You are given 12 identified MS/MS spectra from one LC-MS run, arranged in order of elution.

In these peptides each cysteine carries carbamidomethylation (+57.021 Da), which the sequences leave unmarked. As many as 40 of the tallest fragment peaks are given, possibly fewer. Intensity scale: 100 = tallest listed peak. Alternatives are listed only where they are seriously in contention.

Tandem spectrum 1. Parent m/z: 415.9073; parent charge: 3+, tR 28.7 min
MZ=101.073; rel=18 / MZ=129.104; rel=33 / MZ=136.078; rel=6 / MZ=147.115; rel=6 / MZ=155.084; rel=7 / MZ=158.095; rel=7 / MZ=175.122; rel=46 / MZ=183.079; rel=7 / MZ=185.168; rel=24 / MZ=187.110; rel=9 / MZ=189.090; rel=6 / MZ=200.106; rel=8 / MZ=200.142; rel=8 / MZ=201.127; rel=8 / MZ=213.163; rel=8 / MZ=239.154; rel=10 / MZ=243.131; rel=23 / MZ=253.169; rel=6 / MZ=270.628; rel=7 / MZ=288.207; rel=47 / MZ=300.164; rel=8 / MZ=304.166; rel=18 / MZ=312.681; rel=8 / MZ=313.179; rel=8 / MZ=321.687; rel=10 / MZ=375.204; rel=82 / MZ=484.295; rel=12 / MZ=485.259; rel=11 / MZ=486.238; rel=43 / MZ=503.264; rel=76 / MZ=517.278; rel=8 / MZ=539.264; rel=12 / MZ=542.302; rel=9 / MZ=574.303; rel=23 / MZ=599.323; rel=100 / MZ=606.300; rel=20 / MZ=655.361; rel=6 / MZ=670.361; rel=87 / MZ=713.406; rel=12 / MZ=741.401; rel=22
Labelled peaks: y1 +K = 147.12, y6 = 606.30, y10^2 = 517.28, b2 +VL = 213.16, y2-NH3 = 187.11, a2 = 185.17
Rank 1: VLEVAKPGM[Oxidation]TGK
ID confidence: 90%

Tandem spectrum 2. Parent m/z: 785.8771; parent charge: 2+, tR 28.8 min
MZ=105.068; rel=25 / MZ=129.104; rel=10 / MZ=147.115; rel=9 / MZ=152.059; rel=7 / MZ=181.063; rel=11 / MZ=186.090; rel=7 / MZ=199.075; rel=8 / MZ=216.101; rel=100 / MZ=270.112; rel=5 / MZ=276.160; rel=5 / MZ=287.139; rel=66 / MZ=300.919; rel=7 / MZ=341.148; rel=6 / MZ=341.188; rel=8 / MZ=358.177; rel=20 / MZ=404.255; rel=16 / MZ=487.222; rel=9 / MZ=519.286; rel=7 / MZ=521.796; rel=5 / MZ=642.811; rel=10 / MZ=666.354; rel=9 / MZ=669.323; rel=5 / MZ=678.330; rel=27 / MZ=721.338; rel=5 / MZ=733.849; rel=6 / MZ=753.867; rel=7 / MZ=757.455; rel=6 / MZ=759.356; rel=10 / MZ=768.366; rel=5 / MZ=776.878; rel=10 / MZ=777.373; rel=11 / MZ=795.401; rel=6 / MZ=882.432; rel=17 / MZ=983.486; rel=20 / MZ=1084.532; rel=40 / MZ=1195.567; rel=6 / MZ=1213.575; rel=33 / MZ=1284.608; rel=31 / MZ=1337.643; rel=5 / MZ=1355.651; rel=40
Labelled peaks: y1 +K = 147.12, y2 +E = 276.16, y3 +K = 404.26, y4 +D = 519.29, y5 +F = 666.35, y6 +E = 795.40, y7 +S = 882.43, y8 +T = 983.49, y9 +T = 1084.53, y10 +E = 1213.58, y11 +A = 1284.61, y11^2 = 642.81, y12 +A = 1355.65, y12^2 = 678.33, b2 +SQ = 216.10, b3 +A = 287.14, b4 +A = 358.18, b5 +E = 487.22, y1-H2O = 129.10, y10-H2O = 1195.57, y12-H2O = 1337.64, y12-H2O^2 = 669.32, y13-NH3^2 = 733.85, b2-NH3 = 199.08, b3-NH3 = 270.11, b4-NH3 = 341.15, p-H2O^2 = 776.88, p-H2O^2 M+1 = 777.37
Rank 1: SQAAETTSEFDKEK
ID confidence: 99%

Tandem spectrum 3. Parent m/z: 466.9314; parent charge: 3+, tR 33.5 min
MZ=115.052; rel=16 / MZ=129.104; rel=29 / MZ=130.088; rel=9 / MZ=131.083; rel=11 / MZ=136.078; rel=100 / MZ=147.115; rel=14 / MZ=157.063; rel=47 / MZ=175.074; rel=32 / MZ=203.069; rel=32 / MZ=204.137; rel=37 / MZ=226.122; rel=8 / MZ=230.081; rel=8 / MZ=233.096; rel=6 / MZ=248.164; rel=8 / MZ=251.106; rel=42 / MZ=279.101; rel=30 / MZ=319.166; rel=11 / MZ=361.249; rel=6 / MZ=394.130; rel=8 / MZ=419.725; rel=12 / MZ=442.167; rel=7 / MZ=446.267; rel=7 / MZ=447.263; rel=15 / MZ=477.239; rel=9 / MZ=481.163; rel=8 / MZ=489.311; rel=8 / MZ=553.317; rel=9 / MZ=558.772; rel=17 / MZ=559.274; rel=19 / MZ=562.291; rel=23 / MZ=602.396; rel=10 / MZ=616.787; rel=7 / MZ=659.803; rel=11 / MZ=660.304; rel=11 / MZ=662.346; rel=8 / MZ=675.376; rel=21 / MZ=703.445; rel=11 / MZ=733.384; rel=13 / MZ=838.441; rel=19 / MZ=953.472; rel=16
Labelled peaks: y1 +K = 147.12, y4 +LGE = 446.27, y6 +TD = 662.35, y7 +A = 733.38, b5 = 553.32, y1-H2O = 129.10, y1-NH3 = 130.09
Rank 1: KAPQQIATDLGEK
ID confidence: 90%
Probable second peptide in the scan: NDTIQLTK/2 at m/z 466.76, with b2 = 230.08, y2 = 248.16, y3 = 361.25, y4 = 489.31, y5 = 602.40, y6 = 703.45

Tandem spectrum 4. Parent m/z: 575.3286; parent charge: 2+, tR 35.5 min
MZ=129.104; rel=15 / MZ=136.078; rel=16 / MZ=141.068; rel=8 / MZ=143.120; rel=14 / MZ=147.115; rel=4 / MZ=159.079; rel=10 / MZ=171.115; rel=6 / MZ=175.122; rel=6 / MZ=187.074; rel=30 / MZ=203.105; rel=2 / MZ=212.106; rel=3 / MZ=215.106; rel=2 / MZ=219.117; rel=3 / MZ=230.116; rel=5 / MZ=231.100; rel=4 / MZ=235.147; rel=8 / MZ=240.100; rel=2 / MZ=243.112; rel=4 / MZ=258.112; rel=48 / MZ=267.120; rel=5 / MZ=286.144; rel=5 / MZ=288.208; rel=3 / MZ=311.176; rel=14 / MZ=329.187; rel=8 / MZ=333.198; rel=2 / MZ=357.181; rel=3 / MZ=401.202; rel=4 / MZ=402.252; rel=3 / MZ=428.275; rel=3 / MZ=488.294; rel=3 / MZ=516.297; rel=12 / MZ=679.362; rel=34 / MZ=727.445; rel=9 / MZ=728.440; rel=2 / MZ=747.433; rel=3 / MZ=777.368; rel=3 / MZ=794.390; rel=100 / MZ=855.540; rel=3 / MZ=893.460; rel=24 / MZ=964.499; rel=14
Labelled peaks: y1 +K = 147.12, y7 = 727.45, y8 +K = 855.54, y8^2 = 428.28, a2 = 267.12, immonium Y = 136.08
Rank 1: YMKPLIEAGK
ID confidence: 90%

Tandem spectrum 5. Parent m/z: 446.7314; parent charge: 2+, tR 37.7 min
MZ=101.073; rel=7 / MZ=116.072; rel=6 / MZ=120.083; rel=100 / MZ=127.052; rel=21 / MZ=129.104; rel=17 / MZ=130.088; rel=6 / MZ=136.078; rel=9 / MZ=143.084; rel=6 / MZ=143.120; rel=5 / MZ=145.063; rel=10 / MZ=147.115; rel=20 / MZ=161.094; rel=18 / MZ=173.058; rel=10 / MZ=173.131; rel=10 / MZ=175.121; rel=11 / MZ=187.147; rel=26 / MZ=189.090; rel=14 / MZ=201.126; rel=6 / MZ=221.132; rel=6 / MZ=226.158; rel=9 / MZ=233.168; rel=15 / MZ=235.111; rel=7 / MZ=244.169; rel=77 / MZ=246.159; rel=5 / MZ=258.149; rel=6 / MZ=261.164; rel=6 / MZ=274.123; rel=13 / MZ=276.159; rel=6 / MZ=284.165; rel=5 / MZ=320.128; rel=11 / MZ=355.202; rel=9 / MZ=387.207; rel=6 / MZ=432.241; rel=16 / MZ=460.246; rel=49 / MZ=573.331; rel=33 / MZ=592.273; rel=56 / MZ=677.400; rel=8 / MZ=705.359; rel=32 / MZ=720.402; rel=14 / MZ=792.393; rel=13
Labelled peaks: y1 +K = 147.12, y2 +P = 244.17, y4 +SE = 460.25, y5 +L = 573.33, y6 +F = 720.40, b2 +GD = 173.06, b3 +F = 320.13, y1-H2O = 129.10, y1-NH3 = 130.09, y2-H2O = 226.16, y3-H2O = 355.20, a2 = 145.06, internal LS-CO = 173.13, internal LS = 201.13, internal FL-CO = 233.17, internal FL = 261.16, immonium F = 120.08
Rank 1: GDFLSEPK
ID confidence: 99%
Probable second peptide in the scan: TSICWAR/2 at m/z 447.23, with y1 = 175.12, b2 = 189.09, y2 = 246.16, y3 = 432.24, y4 = 592.27, y5 = 705.36, y6 = 792.39

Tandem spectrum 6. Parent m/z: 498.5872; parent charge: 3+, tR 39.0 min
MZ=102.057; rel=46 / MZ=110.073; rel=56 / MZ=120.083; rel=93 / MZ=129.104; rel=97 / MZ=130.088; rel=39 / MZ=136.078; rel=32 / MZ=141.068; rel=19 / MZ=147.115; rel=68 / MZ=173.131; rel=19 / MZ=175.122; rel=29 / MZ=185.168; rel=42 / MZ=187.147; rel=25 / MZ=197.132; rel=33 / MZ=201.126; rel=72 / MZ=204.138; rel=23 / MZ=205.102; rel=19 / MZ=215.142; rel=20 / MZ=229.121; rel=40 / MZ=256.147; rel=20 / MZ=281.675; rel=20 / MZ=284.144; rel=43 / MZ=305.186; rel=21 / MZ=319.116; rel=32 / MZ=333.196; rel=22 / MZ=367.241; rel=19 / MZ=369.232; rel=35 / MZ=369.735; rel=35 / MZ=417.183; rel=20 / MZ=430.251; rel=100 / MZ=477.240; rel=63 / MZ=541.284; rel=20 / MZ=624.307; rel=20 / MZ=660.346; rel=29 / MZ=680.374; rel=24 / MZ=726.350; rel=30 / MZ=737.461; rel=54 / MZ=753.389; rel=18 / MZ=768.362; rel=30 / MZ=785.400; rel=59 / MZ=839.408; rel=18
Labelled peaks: y1 +K = 147.12, y2 +W = 333.20, y3 +P = 430.25, y5 +TE = 660.35, y1-H2O = 129.10, y1-NH3 = 130.09, y4-H2O = 541.28, immonium E = 102.06, immonium Y = 136.08
Rank 1: ANKYIDETEPWK
ID confidence: 90%

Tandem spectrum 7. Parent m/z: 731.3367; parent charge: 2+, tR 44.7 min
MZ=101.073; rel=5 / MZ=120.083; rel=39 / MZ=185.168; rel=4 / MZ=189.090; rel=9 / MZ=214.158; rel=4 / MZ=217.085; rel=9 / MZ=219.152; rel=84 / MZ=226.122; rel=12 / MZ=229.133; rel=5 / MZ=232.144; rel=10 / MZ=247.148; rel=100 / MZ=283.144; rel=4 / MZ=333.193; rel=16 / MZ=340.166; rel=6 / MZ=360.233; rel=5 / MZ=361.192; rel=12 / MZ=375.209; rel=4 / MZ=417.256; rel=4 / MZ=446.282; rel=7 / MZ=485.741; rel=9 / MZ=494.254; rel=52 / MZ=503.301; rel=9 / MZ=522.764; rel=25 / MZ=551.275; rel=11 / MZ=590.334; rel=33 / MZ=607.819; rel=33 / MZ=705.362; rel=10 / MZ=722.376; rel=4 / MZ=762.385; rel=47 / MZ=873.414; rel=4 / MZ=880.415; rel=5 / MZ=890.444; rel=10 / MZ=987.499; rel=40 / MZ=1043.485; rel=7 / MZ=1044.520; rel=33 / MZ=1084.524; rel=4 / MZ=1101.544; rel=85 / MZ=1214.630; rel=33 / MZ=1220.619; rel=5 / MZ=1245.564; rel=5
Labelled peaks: y7 = 880.42, y8 +Y = 1043.49, y10 +TT = 1245.56, b2 +SE = 217.09, a2 = 189.09, immonium F = 120.08
Rank 1: SETTYDNFLEDK
ID confidence: 90%

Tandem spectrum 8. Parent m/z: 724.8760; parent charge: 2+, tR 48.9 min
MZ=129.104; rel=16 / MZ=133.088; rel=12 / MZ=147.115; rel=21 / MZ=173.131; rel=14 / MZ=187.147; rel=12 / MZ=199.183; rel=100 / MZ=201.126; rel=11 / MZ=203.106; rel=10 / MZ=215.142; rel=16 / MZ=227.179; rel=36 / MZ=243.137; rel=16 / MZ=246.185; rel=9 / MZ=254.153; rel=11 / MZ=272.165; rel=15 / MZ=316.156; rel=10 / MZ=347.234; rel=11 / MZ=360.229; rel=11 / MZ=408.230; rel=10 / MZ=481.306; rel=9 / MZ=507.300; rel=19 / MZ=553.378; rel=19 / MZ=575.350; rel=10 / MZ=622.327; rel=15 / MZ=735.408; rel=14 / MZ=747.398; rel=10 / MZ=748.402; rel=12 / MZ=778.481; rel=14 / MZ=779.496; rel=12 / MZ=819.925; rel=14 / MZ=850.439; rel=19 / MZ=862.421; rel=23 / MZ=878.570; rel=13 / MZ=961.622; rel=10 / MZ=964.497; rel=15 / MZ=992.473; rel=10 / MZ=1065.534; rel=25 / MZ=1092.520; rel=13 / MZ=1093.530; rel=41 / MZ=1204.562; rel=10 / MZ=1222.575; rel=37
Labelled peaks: y1 +K = 147.12, y2 +V = 246.19, y3 +N = 360.23, y4 +F = 507.30, y5 +D = 622.33, y6 +L = 735.41, y7 +D = 850.44, y9 +NE = 1093.53, y10 +E = 1222.58, b2 +LI = 227.18, y1-H2O = 129.10, y10-H2O = 1204.56, a2 = 199.18, internal IE-CO = 215.14, internal IE = 243.14
Rank 1: LIENEDLDFNVK
ID confidence: 99%

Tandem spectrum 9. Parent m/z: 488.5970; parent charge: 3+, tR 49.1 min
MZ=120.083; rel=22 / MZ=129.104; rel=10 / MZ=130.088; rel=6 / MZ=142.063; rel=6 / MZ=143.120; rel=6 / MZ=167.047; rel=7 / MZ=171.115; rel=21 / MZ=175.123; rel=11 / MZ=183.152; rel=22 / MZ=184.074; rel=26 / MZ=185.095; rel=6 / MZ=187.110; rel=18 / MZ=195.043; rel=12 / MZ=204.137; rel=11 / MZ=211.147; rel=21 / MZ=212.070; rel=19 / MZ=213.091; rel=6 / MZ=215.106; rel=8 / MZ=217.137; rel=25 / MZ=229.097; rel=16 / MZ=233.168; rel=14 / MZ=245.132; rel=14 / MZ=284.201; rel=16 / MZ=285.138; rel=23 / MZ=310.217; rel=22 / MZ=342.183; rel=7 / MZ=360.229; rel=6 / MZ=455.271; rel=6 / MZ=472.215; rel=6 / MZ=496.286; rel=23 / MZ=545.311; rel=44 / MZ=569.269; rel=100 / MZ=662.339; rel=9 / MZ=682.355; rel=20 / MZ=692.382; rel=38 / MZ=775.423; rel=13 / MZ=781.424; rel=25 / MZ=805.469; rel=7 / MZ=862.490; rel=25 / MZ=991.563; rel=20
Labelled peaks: y1 +R = 175.12, y3 +CH = 472.22, y4 +P = 569.27, y4^2 = 285.14, y5 +I = 682.36, y6 +V = 781.42, y8 +PI = 991.56, y8^2 = 496.29, b2 +NN = 229.10, b2-NH3 = 212.07, internal PIV = 310.22, internal PFP = 342.18, internal PFPI = 455.27, immonium F = 120.08
Rank 1: NNPFPIVIPCHR
ID confidence: 99%

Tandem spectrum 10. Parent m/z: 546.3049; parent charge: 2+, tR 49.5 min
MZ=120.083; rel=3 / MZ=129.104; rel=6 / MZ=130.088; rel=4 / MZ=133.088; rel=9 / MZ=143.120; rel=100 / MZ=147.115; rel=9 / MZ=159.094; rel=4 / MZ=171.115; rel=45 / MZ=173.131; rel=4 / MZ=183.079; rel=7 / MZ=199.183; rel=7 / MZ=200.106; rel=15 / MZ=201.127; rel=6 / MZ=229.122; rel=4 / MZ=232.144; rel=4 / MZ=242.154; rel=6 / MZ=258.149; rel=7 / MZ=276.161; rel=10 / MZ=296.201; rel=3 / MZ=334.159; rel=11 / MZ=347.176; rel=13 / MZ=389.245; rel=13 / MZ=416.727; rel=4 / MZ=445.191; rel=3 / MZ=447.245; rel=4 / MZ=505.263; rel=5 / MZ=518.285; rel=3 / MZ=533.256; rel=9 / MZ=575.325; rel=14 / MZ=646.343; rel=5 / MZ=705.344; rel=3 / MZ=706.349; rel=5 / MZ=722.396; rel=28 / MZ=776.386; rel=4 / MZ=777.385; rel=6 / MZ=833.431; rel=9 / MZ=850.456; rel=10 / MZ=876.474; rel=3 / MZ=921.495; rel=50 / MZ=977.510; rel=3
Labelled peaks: y1 +K = 147.12, y2 +E = 276.16, y3 +I = 389.25, y4 +W = 575.33, y5 +F = 722.40, y6 +Q = 850.46, y7 +A = 921.50, b2 +AV = 171.12, b3 +A = 242.15, y1-H2O = 129.10, y1-NH3 = 130.09, y2-H2O = 258.15, y6-NH3 = 833.43, y6-H2O^2 = 416.73, a2 = 143.12, internal AQ = 200.11, internal FW = 334.16, internal AQF = 347.18, internal FWI = 447.25, internal AQFW = 533.26, immonium F = 120.08, immonium W = 159.09
Rank 1: AVAQFWIEK
ID confidence: 99%

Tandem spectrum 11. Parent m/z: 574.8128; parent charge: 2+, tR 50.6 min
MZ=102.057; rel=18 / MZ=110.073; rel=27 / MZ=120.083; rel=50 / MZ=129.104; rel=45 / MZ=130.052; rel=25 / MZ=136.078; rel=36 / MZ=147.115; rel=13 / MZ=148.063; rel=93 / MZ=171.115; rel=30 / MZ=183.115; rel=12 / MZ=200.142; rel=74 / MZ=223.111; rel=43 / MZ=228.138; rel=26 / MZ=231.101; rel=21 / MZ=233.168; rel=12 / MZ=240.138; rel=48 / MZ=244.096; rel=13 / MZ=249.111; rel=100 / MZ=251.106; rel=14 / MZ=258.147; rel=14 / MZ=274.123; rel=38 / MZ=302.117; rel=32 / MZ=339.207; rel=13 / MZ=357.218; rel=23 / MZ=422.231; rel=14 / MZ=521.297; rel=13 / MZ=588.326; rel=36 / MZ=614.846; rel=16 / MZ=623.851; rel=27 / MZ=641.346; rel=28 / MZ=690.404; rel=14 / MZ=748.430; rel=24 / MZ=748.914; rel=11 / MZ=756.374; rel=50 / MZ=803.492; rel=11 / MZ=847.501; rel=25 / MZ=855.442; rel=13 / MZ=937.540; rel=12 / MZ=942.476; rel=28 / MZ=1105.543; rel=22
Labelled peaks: y1 +K = 147.12, y4 +STS = 422.23, y5 +V = 521.30, y7 +NL = 748.43, y8 +V = 847.50, b2 +DW = 302.12, y1-H2O = 129.10, a2 = 274.12
Rank 1: DWVNLVSTSK
ID confidence: 90%

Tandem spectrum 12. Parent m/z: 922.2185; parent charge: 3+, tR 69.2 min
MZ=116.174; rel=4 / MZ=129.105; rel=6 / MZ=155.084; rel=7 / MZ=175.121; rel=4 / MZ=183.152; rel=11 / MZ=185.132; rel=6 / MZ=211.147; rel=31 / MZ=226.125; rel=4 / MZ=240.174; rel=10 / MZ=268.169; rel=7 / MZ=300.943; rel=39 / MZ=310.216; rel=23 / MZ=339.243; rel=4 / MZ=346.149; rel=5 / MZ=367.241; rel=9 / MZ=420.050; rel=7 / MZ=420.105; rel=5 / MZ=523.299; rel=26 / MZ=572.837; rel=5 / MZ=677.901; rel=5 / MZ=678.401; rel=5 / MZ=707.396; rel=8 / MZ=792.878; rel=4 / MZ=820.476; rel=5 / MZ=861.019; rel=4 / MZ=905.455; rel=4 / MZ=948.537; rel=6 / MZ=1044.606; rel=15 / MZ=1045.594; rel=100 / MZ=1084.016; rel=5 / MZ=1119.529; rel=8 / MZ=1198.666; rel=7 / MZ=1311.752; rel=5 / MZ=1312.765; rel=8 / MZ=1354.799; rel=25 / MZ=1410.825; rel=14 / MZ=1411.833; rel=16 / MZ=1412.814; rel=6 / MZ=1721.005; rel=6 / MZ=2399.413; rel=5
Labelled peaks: y1 +R = 175.12, y6 = 707.40, y7 +L = 820.48, y9 +GA = 948.54, y10 +P = 1045.59, y10^2 = 523.30, y11^2 +V = 572.84, y13 +PL = 1354.80, y13^2 = 677.90, y17 = 1721.01, y17^2 = 861.02, b9 = 1044.61, b11 +PG = 1198.67, b12 +I = 1311.75, b13 +V = 1410.83, internal PG = 155.08, internal IP-CO = 183.15, internal AL = 185.13, internal IP = 211.15, internal IPG = 268.17, internal IVP = 310.22, y13^2 M+1 = 678.40, b12 M+1 = 1312.77, b13 M+1 = 1411.83
Rank 1: KMPVTIFNIPGIVPLVPGALAYQAVR
ID confidence: 90%

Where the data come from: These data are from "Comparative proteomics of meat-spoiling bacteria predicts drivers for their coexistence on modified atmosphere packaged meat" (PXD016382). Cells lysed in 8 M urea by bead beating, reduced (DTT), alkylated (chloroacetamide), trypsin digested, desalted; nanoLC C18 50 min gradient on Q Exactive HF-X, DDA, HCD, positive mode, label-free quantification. Recorded for this sample: material: bacterial cells; medium: meat simulation medium; time: exponential growth phase. Proteins were proteolysed with trypsin. How were the spectra acquired? On Q Exactive HF-X, using HCD.